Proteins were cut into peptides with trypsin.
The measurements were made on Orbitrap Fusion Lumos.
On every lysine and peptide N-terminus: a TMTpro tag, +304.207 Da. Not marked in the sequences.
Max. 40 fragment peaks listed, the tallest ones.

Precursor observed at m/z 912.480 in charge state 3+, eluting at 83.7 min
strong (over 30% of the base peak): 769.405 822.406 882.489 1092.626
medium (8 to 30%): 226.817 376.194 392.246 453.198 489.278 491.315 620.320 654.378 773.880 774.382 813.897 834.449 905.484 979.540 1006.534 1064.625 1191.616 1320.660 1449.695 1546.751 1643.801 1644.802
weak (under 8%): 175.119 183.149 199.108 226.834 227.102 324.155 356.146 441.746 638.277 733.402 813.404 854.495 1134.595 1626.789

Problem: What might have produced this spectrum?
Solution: SVYDLPIPPEEGQTATLMISNR (near certain, 99%)

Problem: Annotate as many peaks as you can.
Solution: y1 = 175.119, y3 = 376.194, y4 = 489.278, y5 = 620.320, y6 = 733.402, y7 = 834.449, y8 = 905.484, y9 = 1006.534, y10 = 1134.595, y11 = 1191.616, y12 = 1320.660, y13 = 1449.695, y14 = 1546.751, y14++ = 773.880, y15 = 1643.801, y15++ = 822.406, b1 = 392.246, b2 = 491.315, b3 = 654.378, b4 = 769.405, b5 = 882.489, b6 = 979.540, b7 = 1092.626, y15-NH3 = 1626.789, y15-H2O++ = 813.404, y15-NH3++ = 813.897, a5 = 854.495, a7 = 1064.625, internal-PE-CO = 199.108, internal-PE = 227.102, internal-PPE = 324.155, internal-PEE = 356.146, internal-PPEE = 453.198, internal-PPEEGQ = 638.277, y14++ isotope = 774.382, y15 isotope = 1644.802

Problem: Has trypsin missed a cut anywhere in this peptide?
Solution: No.

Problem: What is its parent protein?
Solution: Protease HtpX homolog (htpX, Q6MNG9), residues 250 to 271.

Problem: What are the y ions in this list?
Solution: y1, y3, y4, y5, y6, y7, y8, y9, y10, y11, y12, y13, y14 and y15.

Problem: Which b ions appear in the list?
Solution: b1, b2, b3, b4, b5, b6 and b7.